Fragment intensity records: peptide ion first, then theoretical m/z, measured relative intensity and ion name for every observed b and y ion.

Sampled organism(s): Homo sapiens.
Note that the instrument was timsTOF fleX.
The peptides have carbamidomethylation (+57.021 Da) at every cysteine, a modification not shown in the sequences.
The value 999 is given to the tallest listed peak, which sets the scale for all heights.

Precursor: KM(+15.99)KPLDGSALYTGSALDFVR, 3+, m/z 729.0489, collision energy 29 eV
1) 404.233 → 500 <b3+>
2) 421.256 → 362 <y3+>
3) 472.747 → 350 <b9++>
4) 483.256 → 244 <y9++>
5) 529.289 → 999 <b10++>
6) 536.283 → 331 <y4+>
7) 564.788 → 462 <y10++>
8) 610.821 → 319 <b11++>
9) 614.369 → 343 <b5+>
10) 649.367 → 269 <y5+>
11) 661.345 → 356 <b12++>
12) 689.855 → 462 <b13++>
13) 720.404 → 275 <y6+>
14) 729.396 → 818 <b6+>
15) 733.371 → 69 <b14++>
16) 768.890 → 412 <b15++>
17) 786.418 → 306 <b7+>
18) 807.436 → 387 <y7+>
19) 825.432 → 580 <b16++>
20) 864.457 → 837 <y8+>
21) 873.450 → 293 <b8+>
22) 882.945 → 356 <b17++>
23) 891.457 → 443 <y17++>
24) 944.487 → 269 <b9+>
25) 955.505 → 181 <y18++>
26) 965.505 → 531 <y9+>
27) 1057.571 → 69 <b10+>
28) 1128.568 → 256 <y10+>

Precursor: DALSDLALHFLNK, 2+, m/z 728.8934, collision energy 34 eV
1) 300.155 → 578 <b3+>
2) 374.240 → 247 <y3+>
3) 387.187 → 660 <b4+>
4) 502.214 → 211 <b5+>
5) 521.308 → 412 <y4+>
6) 615.298 → 220 <b6+>
7) 658.367 → 999 <y5+>
8) 686.336 → 669 <b7+>
9) 771.451 → 806 <y6+>
10) 799.420 → 449 <b8+>
11) 842.488 → 467 <y7+>
12) 936.479 → 257 <b9+>
13) 955.572 → 302 <y8+>
14) 1070.599 → 238 <y9+>
15) 1157.631 → 578 <y10+>
16) 1196.631 → 339 <b11+>
17) 1270.715 → 348 <y11+>
18) 1310.674 → 422 <b12+>

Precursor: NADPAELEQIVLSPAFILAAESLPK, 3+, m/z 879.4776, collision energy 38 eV
1) 244.166 → 287 <y2+>
2) 301.114 → 237 <b3+>
3) 398.167 → 143 <b4+>
4) 414.745 → 40 <y8++>
5) 444.282 → 345 <y4+>
6) 469.204 → 327 <b5+>
7) 573.324 → 999 <y5+>
8) 598.247 → 430 <b6+>
9) 628.866 → 529 <y12++>
10) 644.361 → 681 <y6+>
11) 672.382 → 350 <y13++>
12) 711.331 → 300 <b7+>
13) 715.398 → 358 <y7+>
14) 728.924 → 322 <y14++>
15) 828.483 → 529 <y8+>
16) 840.373 → 99 <b8+>
17) 899.030 → 282 <y17++>
18) 941.567 → 197 <y9+>
19) 968.432 → 381 <b9+>
20) 1020.093 → 116 <y19++>
21) 1081.516 → 363 <b10+>
22) 1088.635 → 188 <y10+>
23) 1159.672 → 112 <y11+>
24) 1168.659 → 179 <y22++>
25) 1180.584 → 318 <b11+>
26) 1256.725 → 90 <y12+>
27) 1293.668 → 363 <b12+>
28) 1343.757 → 350 <y13+>
29) 1380.701 → 139 <b13+>
30) 1456.841 → 103 <y14+>
31) 1555.909 → 264 <y15+>

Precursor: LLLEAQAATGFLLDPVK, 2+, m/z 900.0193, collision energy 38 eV
1) 340.259 → 566 <b3+>
2) 343.234 → 515 <y3+>
3) 458.261 → 237 <y4+>
4) 469.302 → 484 <b4+>
5) 540.339 → 865 <b5+>
6) 571.345 → 618 <y5+>
7) 668.398 → 525 <b6+>
8) 684.429 → 793 <y6+>
9) 739.435 → 556 <b7+>
10) 810.472 → 999 <b8+>
11) 831.497 → 206 <y7+>
12) 888.519 → 227 <y8+>
13) 911.520 → 484 <b9+>
14) 968.541 → 402 <b10+>
15) 989.567 → 659 <y9+>
16) 1060.604 → 783 <y10+>
17) 1131.641 → 721 <y11+>
18) 1228.694 → 299 <b12+>
19) 1259.699 → 433 <y12+>
20) 1330.737 → 237 <y13+>
21) 1341.778 → 474 <b13+>
22) 1456.805 → 216 <b14+>
23) 1459.779 → 103 <y14+>
24) 1572.863 → 258 <y15+>

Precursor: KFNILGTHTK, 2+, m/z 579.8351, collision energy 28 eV
1) 385.219 → 279 <y3+>
2) 486.267 → 415 <y4+>
3) 503.298 → 567 <b4+>
4) 543.289 → 432 <y5+>
5) 616.382 → 474 <b5+>
6) 656.373 → 491 <y6+>
7) 673.403 → 364 <b6+>
8) 769.457 → 237 <y7+>
9) 883.500 → 999 <y8+>
10) 911.510 → 76 <b8+>
11) 1012.557 → 195 <b9+>
12) 1030.568 → 288 <y9+>

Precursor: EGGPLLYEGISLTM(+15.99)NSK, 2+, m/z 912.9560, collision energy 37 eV
1) 454.230 → 913 <b5+>
2) 495.223 → 419 <y4+>
3) 567.314 → 827 <b6+>
4) 596.271 → 365 <y5+>
5) 709.355 → 612 <y6+>
6) 730.377 → 817 <b7+>
7) 796.387 → 709 <y7+>
8) 859.420 → 333 <b8+>
9) 909.471 → 440 <y8+>
10) 916.441 → 483 <b9+>
11) 966.492 → 569 <y9+>
12) 1029.525 → 408 <b10+>
13) 1095.535 → 580 <y10+>
14) 1116.557 → 97 <b11+>
15) 1229.641 → 269 <b12+>
16) 1258.598 → 999 <y11+>
17) 1330.689 → 387 <b13+>
18) 1371.682 → 215 <y12+>

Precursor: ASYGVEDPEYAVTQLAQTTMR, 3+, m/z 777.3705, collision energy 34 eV
1) 306.159 → 303 <y2+>
2) 379.161 → 188 <b4+>
3) 407.207 → 273 <y3+>
4) 478.230 → 38 <b5+>
5) 508.255 → 363 <y4+>
6) 525.274 → 580 <y9++>
7) 574.808 → 243 <y10++>
8) 607.272 → 260 <b6+>
9) 610.327 → 320 <y11++>
10) 636.313 → 346 <y5+>
11) 707.350 → 999 <y6+>
12) 722.299 → 384 <b7+>
13) 804.906 → 239 <y14++>
14) 819.352 → 38 <b8+>
15) 820.435 → 538 <y7+>
16) 926.941 → 171 <y16++>
17) 948.395 → 124 <b9+>
18) 948.493 → 265 <y8+>
19) 1049.541 → 235 <y9+>
20) 1111.458 → 51 <b10+>
21) 1148.609 → 94 <y10+>
22) 1182.495 → 162 <b11+>
23) 1281.563 → 85 <b12+>
24) 1382.611 → 222 <b13+>

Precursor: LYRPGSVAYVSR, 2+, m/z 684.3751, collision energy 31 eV
1) 361.219 → 999 <y3+>
2) 433.256 → 752 <b3+>
3) 524.283 → 740 <y4+>
4) 674.362 → 111 <b6+>
5) 694.388 → 333 <y6+>
6) 781.420 → 370 <y7+>
7) 838.442 → 247 <y8+>
8) 844.468 → 247 <b8+>
9) 935.495 → 259 <y9+>
10) 1193.631 → 259 <b11+>

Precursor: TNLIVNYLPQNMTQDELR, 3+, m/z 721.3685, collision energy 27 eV
1) 216.098 → 455 <b2+>
2) 329.182 → 732 <b3+>
3) 417.246 → 356 <y3+>
4) 442.266 → 386 <b4+>
5) 503.735 → 900 <y8++>
6) 532.273 → 425 <y4+>
7) 541.334 → 583 <b5+>
8) 616.290 → 969 <y10++>
9) 655.377 → 287 <b6+>
10) 660.331 → 594 <y5+>
11) 672.832 → 554 <y11++>
12) 761.379 → 376 <y6+>
13) 811.386 → 979 <y13++>
14) 818.441 → 406 <b7+>
15) 860.920 → 999 <y14++>
16) 892.419 → 297 <y7+>
17) 931.525 → 435 <b8+>
18) 1006.462 → 228 <y8+>
19) 1156.636 → 613 <b10+>
20) 1231.574 → 564 <y10+>
21) 1270.679 → 376 <b11+>

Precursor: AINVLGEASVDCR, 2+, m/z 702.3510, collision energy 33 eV
1) 299.171 → 364 <b3+>
2) 335.150 → 271 <y2+>
3) 398.240 → 359 <b4+>
4) 450.177 → 256 <y3+>
5) 511.324 → 236 <b5+>
6) 549.245 → 220 <y4+>
7) 568.345 → 236 <b6+>
8) 636.277 → 225 <y5+>
9) 697.388 → 384 <b7+>
10) 707.314 → 487 <y6+>
11) 768.425 → 220 <b8+>
12) 836.357 → 343 <y7+>
13) 855.457 → 159 <b9+>
14) 893.378 → 999 <y8+>
15) 1006.462 → 825 <y9+>
16) 1105.531 → 164 <y10+>
17) 1219.574 → 220 <y11+>

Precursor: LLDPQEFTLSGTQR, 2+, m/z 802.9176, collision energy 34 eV
1) 342.202 → 461 <b3+>
2) 461.247 → 507 <y4+>
3) 548.279 → 85 <y5+>
4) 567.314 → 530 <b5+>
5) 661.363 → 384 <y6+>
6) 696.356 → 999 <b6+>
7) 762.410 → 661 <y7+>
8) 843.425 → 330 <b7+>
9) 909.479 → 423 <y8+>
10) 944.472 → 400 <b8+>
11) 1038.521 → 169 <y9+>
12) 1378.660 → 69 <y12+>